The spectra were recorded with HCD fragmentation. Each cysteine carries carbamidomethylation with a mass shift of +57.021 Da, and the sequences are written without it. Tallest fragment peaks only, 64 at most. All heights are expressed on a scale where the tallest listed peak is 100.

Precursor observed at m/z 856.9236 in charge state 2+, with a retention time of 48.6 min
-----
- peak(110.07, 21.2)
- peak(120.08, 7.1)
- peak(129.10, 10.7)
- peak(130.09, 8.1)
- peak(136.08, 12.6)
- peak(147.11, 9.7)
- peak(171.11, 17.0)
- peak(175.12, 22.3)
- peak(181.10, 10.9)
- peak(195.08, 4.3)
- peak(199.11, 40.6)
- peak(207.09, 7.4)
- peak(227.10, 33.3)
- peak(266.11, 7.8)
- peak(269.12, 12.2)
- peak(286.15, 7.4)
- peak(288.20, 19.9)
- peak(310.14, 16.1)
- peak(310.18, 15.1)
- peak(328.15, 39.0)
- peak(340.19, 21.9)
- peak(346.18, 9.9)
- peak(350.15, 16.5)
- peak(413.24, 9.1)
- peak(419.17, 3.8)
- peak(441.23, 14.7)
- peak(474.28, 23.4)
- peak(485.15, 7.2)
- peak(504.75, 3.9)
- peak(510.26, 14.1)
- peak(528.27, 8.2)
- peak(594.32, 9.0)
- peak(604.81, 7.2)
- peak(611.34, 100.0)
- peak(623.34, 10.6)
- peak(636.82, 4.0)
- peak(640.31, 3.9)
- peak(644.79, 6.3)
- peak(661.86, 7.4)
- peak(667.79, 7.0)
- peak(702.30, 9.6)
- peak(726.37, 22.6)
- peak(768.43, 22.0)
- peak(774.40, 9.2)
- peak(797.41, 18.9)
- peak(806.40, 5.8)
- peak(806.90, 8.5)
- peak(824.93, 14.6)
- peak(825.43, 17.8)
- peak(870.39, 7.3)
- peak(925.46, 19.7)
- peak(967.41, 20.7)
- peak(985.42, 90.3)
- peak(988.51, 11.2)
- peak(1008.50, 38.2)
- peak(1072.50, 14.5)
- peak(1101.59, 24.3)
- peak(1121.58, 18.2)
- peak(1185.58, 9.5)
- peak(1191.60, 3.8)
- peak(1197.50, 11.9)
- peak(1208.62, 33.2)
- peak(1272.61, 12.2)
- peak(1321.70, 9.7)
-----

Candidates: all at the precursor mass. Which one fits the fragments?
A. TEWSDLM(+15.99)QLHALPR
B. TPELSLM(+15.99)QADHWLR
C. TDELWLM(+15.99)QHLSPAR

TPELSLM(+15.99)QADHWLR (B).

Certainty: confident
Labelled peaks:
175.12,y1
288.20,y2
474.28,y3
611.34,y4
726.37,y5
797.41,y6
925.46,y7
1072.50,y8
1185.58,y9
1272.61,y10
636.82,y10²⁺
806.40,y13²⁺
199.11,b2
328.15,b3
441.23,b4
528.27,b5
1008.50,y8-CH4SO
1121.58,y9-CH4SO
1208.62,y10-CH4SO
604.81,y10-CH4SO²⁺
1321.70,y11-CH4SO
774.40,y13-CH4SO²⁺
181.10,b2-H2O
310.14,b3-H2O
510.26,b5-H2O
623.34,b6-H2O
171.11,a2
413.24,a4
824.93,parent-CH4SO²⁺
227.10,PE internal
340.19,PEL internal
110.07,imm. H
806.90,y13²⁺ 13C
825.43,parent-CH4SO²⁺ 13C